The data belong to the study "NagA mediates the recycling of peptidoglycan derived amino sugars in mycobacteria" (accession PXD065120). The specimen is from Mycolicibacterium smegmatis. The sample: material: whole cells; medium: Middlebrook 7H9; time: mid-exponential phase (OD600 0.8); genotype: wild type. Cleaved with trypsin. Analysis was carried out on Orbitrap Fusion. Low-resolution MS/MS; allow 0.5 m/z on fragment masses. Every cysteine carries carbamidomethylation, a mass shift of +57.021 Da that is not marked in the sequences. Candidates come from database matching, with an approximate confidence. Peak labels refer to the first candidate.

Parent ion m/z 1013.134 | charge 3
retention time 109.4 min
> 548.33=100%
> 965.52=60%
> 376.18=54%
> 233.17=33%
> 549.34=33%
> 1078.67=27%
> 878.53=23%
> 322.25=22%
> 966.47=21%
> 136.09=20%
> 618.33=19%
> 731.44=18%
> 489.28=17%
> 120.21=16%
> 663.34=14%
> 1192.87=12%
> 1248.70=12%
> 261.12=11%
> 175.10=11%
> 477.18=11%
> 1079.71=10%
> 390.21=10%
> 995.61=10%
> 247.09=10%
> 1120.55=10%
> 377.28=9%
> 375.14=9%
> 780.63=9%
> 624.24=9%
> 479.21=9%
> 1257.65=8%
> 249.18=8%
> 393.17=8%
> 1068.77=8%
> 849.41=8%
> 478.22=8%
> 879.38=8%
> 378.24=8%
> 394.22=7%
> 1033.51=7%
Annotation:
ion	m/z
y1	175.10
y2	322.25
y4	548.33
y5	663.34
y7	849.41
y9	1033.51
y11	1257.65
y14^2+	780.63
y20^2+	1068.77
y22^2+	1192.87
b2	261.12
b3	376.18
b4-H2O	489.28
a2	233.17
a4	479.21
y10 or b9	1120.55
b3 isotope	377.28
y4 isotope	549.34
Sequences that fit:
  FLDMFTFFASSALGMNHSALADDPEFR (confident, 99%)
PTMs: none; Calculated monoisotopic mass: 3036.3786 Da; Cleavages seen: 12 of 26; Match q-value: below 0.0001; Source protein: L-lysine-epsilon aminotransferase (lat, I7FH82); Location: 62-88; Taxon: Mycolicibacterium smegmatis; Stretches of unproven order: F1-L2, M4-F5, T6-F7, F8-L13, G14-N16, H17-S18, A19-L20, A21-D22, P24-E25